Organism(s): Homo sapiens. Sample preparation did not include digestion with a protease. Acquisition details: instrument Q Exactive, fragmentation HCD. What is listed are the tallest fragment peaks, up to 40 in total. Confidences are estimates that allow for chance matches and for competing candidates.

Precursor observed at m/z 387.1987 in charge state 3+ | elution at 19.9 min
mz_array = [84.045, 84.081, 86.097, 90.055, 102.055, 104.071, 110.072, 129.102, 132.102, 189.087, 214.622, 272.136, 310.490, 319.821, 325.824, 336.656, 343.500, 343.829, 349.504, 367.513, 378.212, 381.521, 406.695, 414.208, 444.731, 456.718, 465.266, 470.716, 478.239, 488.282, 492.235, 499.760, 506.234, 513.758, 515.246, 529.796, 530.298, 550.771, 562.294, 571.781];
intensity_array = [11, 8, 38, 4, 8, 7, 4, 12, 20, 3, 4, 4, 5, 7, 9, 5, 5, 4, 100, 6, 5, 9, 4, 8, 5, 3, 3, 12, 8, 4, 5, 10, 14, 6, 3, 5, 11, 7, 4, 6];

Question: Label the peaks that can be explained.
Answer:
* 84.045 = Imm-E-H2O
* 86.097 = Imm-L/I
* 102.055 = Imm-E
* 132.102 = y1
* 214.622 = b3++
* 272.136 = b2
* 336.656 = b5++
* 381.521 = prec-NH3+++
* 444.731 = y7++
* 470.716 = b7-NH3++
* 488.282 = y4
* 506.234 = b8-NH3++

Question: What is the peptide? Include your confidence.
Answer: RDREDREAL (prob. 99%)